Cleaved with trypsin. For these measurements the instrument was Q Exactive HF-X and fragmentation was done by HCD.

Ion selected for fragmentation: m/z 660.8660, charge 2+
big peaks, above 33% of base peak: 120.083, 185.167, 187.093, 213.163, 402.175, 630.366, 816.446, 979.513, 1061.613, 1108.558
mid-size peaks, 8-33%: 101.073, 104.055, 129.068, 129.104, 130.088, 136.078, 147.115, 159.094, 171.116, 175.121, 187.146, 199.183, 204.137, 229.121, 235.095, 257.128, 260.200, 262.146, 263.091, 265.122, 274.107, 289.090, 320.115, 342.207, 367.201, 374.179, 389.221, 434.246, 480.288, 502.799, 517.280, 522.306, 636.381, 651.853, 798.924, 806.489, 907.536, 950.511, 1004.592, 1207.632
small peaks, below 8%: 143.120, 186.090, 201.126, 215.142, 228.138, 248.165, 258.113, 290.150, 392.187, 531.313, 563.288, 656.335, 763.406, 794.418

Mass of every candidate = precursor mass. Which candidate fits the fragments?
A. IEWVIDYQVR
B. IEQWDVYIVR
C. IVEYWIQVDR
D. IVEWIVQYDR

Candidate C, IVEYWIQVDR.

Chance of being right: 90%
Peak annotations:
- y1, 175.121
- y2, 290.150
- y3, 389.221
- y4, 517.280
- y5, 630.366
- y6, 816.446
- y7, 979.513
- y8, 1108.558
- y9, 1207.632
- b2, 213.163
- b3, 342.207
- a2, 185.167
- prec-H2O++, 651.853
- internal VE-CO, 201.126
- internal QV, 228.138
- internal VE, 229.121
- internal VEY-H2O, 374.179
- internal VEY, 392.187
- Imm-Q, 101.073
- Imm-Y, 136.078
- Imm-W, 159.094